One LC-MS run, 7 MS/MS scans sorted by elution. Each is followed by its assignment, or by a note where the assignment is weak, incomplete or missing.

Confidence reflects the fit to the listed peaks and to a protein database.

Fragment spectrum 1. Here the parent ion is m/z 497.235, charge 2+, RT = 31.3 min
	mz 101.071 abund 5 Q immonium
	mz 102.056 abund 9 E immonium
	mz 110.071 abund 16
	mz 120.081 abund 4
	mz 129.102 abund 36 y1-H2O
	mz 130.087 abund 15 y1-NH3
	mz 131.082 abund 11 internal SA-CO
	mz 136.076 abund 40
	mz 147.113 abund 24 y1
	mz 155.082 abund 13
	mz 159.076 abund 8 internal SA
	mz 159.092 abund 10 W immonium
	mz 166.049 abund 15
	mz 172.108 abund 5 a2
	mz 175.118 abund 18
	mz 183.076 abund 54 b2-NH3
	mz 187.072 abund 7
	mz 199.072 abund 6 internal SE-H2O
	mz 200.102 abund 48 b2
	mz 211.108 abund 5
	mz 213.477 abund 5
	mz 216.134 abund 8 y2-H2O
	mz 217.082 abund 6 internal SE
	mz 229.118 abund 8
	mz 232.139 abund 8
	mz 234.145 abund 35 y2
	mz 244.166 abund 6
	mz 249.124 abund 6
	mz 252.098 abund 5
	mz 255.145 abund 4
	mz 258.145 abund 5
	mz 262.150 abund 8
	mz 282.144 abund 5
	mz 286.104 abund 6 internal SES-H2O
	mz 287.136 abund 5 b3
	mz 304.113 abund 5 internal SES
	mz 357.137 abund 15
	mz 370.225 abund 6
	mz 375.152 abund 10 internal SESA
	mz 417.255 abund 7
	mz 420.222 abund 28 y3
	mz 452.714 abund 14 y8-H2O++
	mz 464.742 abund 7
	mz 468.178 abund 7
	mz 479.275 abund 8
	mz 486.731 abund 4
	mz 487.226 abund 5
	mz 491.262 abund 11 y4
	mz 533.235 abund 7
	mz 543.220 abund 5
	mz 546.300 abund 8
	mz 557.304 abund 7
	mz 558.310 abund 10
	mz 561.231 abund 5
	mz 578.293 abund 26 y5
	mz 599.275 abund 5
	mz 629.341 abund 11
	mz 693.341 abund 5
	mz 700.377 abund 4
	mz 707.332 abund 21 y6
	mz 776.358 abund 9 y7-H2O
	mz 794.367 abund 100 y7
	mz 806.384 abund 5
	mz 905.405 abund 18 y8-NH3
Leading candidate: AQSESAWSK
Match confidence: 0.99
Calculated monoisotopic mass: 992.4563 Da
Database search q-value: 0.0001

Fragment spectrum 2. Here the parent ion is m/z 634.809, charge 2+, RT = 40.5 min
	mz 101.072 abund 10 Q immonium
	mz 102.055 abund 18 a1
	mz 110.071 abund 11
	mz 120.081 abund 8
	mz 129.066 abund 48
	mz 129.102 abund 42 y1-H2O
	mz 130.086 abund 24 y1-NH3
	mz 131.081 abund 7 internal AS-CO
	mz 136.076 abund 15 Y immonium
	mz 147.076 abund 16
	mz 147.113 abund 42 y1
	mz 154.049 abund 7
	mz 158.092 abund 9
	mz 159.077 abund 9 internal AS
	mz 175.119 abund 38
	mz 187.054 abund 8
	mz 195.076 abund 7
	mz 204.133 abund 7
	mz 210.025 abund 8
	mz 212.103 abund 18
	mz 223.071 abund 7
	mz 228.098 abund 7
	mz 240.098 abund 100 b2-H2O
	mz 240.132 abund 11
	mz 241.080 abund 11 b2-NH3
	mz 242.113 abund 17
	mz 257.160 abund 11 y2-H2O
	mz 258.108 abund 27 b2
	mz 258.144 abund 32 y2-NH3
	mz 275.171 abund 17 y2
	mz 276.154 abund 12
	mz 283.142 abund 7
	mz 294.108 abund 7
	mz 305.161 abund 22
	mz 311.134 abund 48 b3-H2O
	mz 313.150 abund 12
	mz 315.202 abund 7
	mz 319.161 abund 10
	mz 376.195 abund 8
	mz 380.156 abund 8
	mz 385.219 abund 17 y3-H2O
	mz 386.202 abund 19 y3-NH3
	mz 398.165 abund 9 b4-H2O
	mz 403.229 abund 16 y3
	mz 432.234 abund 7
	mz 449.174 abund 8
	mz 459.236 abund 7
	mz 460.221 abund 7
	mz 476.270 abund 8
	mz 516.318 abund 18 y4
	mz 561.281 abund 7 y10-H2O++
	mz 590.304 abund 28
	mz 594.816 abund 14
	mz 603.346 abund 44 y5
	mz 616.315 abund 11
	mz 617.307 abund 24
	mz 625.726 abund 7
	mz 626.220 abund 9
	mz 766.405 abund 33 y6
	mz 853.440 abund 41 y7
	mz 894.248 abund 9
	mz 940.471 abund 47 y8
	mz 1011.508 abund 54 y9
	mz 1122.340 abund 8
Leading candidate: EQASSYSLQQK
Match confidence: 0.99
Calculated monoisotopic mass: 1267.6044 Da
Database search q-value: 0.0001
Protein's organism: Mus musculus

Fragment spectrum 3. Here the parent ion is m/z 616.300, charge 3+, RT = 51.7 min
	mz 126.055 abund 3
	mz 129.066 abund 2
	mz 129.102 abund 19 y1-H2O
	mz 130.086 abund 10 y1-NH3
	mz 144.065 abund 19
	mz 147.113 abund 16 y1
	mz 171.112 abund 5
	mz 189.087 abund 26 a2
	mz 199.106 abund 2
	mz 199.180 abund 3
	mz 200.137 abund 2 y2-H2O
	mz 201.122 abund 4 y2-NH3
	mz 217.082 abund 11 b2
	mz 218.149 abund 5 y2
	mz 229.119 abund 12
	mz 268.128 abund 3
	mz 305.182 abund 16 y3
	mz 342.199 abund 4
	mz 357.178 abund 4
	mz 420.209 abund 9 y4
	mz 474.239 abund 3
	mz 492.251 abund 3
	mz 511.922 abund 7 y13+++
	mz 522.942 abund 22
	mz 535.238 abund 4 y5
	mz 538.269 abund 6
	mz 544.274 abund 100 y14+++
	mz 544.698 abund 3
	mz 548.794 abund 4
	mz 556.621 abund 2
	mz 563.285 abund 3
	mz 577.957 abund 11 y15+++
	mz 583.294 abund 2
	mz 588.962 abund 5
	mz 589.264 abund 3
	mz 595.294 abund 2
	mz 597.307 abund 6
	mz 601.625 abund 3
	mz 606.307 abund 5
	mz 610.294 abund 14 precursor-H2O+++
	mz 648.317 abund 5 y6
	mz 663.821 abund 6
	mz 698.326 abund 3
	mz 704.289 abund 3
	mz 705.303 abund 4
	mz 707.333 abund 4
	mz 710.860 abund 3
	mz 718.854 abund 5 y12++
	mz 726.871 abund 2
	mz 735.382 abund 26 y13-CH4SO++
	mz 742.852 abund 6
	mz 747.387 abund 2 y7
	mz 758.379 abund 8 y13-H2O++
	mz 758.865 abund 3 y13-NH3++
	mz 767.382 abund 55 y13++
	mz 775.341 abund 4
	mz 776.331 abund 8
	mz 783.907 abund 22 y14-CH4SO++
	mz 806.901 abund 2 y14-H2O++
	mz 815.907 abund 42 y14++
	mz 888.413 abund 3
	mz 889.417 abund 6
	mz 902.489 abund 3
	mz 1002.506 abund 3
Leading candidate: DTPPKREEM[Oxidation]VLDDSAK
Match confidence: 0.99
Calculated monoisotopic mass: 1845.8778 Da
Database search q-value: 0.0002
Protein's organism: Mus musculus

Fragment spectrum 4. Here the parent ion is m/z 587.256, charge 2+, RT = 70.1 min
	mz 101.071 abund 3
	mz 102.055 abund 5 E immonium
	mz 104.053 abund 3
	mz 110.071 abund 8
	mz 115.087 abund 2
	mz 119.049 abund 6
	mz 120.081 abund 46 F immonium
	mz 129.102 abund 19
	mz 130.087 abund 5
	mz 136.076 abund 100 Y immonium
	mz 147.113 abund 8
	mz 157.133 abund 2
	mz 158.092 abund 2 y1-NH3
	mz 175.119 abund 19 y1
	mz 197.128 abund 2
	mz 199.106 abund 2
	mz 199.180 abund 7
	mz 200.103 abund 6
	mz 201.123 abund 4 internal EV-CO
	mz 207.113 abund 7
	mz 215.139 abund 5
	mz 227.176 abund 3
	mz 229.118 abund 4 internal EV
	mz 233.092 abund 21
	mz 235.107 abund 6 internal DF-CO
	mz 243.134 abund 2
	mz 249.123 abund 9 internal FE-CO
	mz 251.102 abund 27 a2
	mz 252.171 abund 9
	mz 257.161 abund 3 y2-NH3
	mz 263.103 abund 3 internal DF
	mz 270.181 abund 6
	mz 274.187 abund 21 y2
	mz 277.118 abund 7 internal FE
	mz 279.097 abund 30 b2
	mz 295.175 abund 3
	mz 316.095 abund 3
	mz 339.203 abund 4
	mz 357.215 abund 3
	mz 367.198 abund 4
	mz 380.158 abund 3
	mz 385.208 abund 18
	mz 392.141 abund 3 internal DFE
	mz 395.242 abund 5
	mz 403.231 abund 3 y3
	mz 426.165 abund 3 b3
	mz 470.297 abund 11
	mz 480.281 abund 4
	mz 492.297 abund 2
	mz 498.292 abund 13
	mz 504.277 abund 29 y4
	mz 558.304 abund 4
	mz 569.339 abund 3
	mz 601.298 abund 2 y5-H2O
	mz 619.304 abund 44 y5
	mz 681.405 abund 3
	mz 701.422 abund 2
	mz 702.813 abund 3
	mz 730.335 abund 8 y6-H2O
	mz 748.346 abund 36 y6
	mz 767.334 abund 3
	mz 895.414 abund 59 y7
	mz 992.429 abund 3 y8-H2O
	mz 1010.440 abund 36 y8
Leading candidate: YDFEDTEVR
Match confidence: 0.99
Calculated monoisotopic mass: 1172.4986 Da
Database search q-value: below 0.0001
Protein's organism: Mus musculus

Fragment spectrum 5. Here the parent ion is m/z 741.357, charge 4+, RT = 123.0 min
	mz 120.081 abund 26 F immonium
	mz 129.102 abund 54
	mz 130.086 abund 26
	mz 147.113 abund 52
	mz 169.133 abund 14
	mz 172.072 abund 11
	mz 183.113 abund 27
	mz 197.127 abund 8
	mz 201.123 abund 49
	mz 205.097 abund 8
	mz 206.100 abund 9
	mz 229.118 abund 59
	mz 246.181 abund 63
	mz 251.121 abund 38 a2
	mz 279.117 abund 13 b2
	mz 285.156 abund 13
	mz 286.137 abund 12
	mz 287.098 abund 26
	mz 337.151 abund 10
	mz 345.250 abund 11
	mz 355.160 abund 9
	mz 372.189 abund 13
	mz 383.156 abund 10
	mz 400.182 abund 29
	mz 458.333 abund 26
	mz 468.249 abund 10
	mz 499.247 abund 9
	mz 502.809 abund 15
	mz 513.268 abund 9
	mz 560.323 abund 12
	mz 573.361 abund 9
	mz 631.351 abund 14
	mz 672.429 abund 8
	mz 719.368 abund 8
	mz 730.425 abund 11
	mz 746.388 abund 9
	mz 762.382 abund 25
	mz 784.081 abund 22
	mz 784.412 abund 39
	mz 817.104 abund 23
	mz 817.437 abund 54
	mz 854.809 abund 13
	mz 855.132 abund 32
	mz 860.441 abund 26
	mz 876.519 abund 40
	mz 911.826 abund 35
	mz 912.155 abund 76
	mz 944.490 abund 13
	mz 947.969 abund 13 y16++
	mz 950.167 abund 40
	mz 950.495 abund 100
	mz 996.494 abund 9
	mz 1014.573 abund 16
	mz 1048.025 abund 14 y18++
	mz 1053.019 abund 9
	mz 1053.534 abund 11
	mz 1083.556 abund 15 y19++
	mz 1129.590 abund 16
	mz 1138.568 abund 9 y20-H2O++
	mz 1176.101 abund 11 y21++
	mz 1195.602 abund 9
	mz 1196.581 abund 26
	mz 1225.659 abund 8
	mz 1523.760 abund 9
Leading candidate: MFFGEGQASLSFSHLNKDDEGLYTLR
Match confidence: 0.60
Another precursor seems to contribute: IDGNLVIRPYTPVSSDDDKGFVDLVVK/4 at m/z 741.14, with y1 = 147.113 | b2 = 229.118 | y2 = 246.181 | y3 = 345.250 | b4 = 400.182 | y4 = 458.333 | b5 = 513.268 | y5 = 573.361 | y6 = 672.429 | y8 = 876.519 | y14 = 1523.760

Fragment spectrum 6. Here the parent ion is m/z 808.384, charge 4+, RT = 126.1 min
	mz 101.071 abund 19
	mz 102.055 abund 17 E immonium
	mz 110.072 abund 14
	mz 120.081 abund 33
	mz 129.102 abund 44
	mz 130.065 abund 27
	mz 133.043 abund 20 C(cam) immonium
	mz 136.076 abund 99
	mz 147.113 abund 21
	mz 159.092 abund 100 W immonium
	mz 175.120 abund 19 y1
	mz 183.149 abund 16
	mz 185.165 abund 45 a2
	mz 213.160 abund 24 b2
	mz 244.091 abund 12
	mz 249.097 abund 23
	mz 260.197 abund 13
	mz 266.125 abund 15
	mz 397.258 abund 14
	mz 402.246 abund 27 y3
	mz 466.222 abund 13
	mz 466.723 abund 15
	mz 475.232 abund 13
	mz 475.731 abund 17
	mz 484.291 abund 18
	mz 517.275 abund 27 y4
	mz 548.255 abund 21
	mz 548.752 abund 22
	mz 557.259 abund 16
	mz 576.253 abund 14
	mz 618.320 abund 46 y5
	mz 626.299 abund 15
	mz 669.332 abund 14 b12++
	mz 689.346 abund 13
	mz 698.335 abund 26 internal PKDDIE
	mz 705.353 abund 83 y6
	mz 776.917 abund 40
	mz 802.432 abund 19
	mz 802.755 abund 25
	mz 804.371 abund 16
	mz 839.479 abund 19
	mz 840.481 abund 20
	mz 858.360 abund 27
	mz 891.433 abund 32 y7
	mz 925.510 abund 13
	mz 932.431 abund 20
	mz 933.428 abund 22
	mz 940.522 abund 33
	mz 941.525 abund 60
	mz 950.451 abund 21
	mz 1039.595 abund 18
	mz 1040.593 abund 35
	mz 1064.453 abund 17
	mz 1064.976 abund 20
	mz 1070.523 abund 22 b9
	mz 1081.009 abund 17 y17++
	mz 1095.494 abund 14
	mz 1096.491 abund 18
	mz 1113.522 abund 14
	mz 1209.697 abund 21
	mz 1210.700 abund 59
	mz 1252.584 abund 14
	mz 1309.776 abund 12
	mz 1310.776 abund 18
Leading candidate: VLPKDDIEC[Carbamidomethyl]PLGWKWEDEEWSTDLNR
Match confidence: 0.90
Calculated monoisotopic mass: 3229.5026 Da
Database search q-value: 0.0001
Protein's organism: Mus musculus

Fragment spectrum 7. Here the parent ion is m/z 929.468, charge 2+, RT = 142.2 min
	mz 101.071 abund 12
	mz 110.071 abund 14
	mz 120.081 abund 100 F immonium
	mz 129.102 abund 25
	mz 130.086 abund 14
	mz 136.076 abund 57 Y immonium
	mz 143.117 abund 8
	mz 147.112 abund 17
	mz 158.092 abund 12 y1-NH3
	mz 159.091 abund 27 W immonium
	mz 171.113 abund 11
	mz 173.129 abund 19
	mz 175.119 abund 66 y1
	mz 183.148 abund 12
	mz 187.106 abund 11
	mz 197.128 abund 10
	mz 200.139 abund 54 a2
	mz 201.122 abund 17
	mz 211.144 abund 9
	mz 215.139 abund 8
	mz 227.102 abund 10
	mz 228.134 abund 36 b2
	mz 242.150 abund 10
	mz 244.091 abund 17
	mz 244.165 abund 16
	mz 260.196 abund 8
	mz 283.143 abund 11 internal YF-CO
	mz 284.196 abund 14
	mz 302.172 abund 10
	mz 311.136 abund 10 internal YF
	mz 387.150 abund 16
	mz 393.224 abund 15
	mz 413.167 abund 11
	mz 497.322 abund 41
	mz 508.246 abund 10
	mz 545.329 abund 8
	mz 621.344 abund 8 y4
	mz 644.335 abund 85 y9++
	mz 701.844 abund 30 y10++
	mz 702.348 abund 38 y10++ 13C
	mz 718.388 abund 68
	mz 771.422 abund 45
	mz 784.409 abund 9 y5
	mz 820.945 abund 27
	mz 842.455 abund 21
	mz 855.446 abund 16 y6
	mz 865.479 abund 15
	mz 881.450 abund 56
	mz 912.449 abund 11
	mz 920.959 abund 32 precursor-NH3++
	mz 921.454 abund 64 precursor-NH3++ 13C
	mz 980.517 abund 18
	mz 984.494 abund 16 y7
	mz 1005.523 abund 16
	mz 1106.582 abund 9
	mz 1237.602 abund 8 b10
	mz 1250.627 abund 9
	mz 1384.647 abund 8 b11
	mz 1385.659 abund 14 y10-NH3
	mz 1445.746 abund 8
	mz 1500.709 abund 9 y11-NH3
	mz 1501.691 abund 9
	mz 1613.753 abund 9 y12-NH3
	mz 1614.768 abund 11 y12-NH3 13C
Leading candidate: NILDDFREAYFWLR
Match confidence: 0.99
Calculated monoisotopic mass: 1856.9210 Da
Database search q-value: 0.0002
Protein's organism: Mus musculus

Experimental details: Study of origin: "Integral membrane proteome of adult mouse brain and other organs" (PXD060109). Sample organism: Mus musculus. Experimental condition: genotype: wild type; material: skeletal muscle; extract: integral membrane fraction (carbonate-extracted); time: adult. Protease for the digest: trypsin.